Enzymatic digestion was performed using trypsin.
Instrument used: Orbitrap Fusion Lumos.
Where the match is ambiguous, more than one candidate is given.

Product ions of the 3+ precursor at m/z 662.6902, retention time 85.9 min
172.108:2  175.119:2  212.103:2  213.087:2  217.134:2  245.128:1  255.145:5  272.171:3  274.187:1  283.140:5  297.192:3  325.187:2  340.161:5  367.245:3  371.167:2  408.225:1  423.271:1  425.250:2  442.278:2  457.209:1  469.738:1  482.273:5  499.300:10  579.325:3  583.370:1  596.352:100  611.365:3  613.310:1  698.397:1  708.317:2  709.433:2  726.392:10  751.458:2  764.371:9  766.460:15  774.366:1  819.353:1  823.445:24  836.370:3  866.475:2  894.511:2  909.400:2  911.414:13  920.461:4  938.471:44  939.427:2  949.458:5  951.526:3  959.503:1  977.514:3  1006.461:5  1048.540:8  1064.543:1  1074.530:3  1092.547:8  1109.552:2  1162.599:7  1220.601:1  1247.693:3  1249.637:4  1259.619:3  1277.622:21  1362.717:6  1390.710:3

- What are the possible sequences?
  DPLRPFPDPGQGIPGGLPR (secure)

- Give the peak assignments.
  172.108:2[?]  175.119:2[y1]  212.103:2[internal-PGG]  213.087:2[b2]  217.134:2[internal-PF-CO]  245.128:1[internal-PF]  255.145:5[y2-NH3]  272.171:3[y2]  274.187:1[?]  283.140:5[internal-PGQ]  297.192:3[?]  325.187:2[internal-GIPG]  340.161:5[internal-PGQG]  367.245:3[y3-H2O]  371.167:2[?]  408.225:1[?]  423.271:1[?]  425.250:2[y4-NH3]  442.278:2[y4]  457.209:1[internal-PFPD]  469.738:1[b8²⁺]  482.273:5[b4]  499.300:10[y5]  579.325:3[b5]  583.370:1[?]  596.352:100[y6]  611.365:3[internal-PLRPF]  613.310:1[?]  698.397:1[a6]  708.317:2[?]  709.433:2[y7]  726.392:10[b6]  751.458:2[?]  764.371:9[b15-NH3²⁺]  766.460:15[y8]  774.366:1[?]  819.353:1[?]  823.445:24[b7]  836.370:3[?]  866.475:2[?]  894.511:2[y9]  909.400:2[?]  911.414:13[?]  920.461:4[b8-H2O]  938.471:44[b8]  939.427:2[?]  949.458:5[?]  951.526:3[y10]  959.503:1[?]  977.514:3[?]  1006.461:5[?]  1048.540:8[?]  1064.543:1[?]  1074.530:3[b10-H2O]  1092.547:8[b10]  1109.552:2[?]  1162.599:7[?]  1220.601:1[b11]  1247.693:3[?]  1249.637:4[a12]  1259.619:3[b12-H2O]  1277.622:21[b12]  1362.717:6[a13]  1390.710:3[b13]